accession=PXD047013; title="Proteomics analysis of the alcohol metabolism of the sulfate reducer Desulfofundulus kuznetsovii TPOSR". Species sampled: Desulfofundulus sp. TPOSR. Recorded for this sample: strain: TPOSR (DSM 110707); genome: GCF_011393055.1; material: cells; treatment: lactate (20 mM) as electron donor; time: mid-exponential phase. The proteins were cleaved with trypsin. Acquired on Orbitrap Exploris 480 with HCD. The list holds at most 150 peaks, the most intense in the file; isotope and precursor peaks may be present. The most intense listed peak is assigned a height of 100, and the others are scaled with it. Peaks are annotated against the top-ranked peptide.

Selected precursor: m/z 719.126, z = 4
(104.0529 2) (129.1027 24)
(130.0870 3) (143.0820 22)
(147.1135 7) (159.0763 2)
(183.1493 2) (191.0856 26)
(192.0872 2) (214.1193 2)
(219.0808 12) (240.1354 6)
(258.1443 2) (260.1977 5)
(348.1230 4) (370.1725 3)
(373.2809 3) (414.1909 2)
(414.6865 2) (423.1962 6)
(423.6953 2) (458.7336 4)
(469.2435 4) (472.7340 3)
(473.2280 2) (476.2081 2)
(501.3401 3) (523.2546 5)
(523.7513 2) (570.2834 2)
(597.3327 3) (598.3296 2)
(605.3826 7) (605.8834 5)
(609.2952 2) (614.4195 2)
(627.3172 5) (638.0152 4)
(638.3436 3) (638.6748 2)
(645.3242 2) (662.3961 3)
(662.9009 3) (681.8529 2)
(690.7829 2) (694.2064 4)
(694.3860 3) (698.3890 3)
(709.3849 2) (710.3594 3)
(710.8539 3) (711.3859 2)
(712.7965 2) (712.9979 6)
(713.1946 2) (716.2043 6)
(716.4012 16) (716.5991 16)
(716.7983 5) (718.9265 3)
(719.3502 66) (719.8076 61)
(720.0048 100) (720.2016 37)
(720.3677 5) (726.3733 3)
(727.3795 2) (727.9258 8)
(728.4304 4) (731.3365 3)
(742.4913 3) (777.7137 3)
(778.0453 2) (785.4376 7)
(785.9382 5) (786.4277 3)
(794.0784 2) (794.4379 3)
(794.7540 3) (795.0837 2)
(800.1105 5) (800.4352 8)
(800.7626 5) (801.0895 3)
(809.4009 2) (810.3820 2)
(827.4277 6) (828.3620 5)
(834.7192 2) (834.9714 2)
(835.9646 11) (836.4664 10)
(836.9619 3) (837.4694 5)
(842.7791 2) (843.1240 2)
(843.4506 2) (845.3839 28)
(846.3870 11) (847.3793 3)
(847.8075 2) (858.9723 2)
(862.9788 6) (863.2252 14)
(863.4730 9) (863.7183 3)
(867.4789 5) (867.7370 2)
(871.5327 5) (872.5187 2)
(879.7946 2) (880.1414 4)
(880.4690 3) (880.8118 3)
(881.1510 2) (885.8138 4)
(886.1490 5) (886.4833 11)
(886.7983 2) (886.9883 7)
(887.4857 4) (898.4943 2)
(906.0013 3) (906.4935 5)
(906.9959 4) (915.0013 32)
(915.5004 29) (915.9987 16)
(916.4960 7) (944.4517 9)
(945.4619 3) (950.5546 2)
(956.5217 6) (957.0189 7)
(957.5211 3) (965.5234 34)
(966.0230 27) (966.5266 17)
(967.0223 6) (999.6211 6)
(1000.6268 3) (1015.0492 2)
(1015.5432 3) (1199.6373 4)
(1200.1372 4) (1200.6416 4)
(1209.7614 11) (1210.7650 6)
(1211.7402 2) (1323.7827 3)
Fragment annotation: 104.0529 immonium M, 129.1027 y1-H2O, 130.0870 y1-NH3, 147.1135 y1, 159.0763 internal GT, 191.0856 a2, 192.0872 a2 isotope, 214.1193 internal NV, 219.0808 b2, 240.1354 internal EK-H2O, 258.1443 internal EK, 260.1977 y2, 348.1230 b3, 370.1725 internal PGTN, 373.2809 y3, 414.1909 b8-H2O^2+, 414.6865 b8-NH3^2+, 423.1962 b8^2+, 423.6953 b8^2+ isotope, 469.2435 internal PGTNV, 472.7340 b9^2+, 501.3401 y4, 523.2546 b10^2+, 523.7513 b10^2+ isotope, 605.3826 y10^2+, 605.8834 y10^2+ isotope, 614.4195 y5, 662.3961 y11^2+, 662.9009 y11^2+ isotope, 727.9258 y12^2+, 728.4304 y12^2+ isotope, 731.3365 b7, 742.4913 y6, 785.4376 y13^2+, 785.9382 y13^2+ isotope, 828.3620 b8-NH3, 835.9646 y14^2+, 836.4664 y14^2+ isotope, 836.9619 y14^2+ 2nd isotope, 837.4694 y14^2+ 3rd isotope, 842.7791 y23^3+, 845.3839 b8, 846.3870 b8 isotope, 871.5327 y7, 885.8138 y24^3+, 886.1490 y24^3+ isotope, 886.4833 y15^2+, 886.9883 y15^2+ isotope, 887.4857 y15^2+ 2nd isotope, 906.0013 y16-H2O^2+, 906.4935 y16-NH3^2+, 906.9959 y16-NH3^2+ isotope, 915.0013 y16^2+, 915.5004 y16^2+ isotope, 915.9987 y16^2+ 2nd isotope, 916.4960 y16^2+ 3rd isotope, 944.4517 b9, 945.4619 b9 isotope, 956.5217 y17-H2O^2+, 957.0189 y17-H2O^2+ isotope, 957.5211 y17-H2O^2+ 2nd isotope, 965.5234 y17^2+, 966.0230 y17^2+ isotope, 966.5266 y17^2+ 2nd isotope, 967.0223 y17^2+ 3rd isotope, 999.6211 y8, 1000.6268 y8 isotope, 1015.0492 y18^2+, 1015.5432 y18^2+ isotope, 1199.6373 y22^2+, 1200.1372 y22^2+ isotope, 1200.6416 y22^2+ 2nd isotope, 1209.7614 y10, 1210.7650 y10 isotope, 1323.7827 y11
Best hit: SMEKPGTNVTGTTDMNPIKEQLQLLK
Certainty: 99%
Elemental formula: C122H209N33O42S2
Bonds covered: 21 of 25
Residues whose order the peaks leave open: S1-M2, P5-T7, P17-I18